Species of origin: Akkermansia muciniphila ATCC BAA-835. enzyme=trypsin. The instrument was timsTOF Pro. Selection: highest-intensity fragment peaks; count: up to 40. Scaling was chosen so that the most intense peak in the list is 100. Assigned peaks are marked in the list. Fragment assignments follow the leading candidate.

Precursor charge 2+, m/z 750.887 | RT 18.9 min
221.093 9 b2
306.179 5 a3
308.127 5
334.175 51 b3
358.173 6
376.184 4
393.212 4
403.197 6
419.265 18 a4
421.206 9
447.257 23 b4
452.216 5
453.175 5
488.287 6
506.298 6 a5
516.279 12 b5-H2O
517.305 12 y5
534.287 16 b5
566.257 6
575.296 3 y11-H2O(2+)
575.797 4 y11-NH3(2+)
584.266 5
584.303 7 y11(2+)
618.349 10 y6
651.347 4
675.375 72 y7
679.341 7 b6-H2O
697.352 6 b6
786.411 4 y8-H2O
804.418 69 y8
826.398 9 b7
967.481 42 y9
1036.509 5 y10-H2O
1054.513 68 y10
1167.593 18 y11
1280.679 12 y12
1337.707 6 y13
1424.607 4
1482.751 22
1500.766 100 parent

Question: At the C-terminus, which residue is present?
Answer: Arginine, symbol R.

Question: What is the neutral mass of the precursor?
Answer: (m/z − 1.00728) × 2 = 1499.759 Da.

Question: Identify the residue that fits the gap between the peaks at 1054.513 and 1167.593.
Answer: The difference is 113.080, which corresponds to leucine or isoleucine (L/I), residue mass 113.084.

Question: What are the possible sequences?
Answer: YGLLSYEGTSALAR [almost certain, 99%]

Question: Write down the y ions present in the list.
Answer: y5, y6, y7, y8, y9, y10, y11, y12 and y13.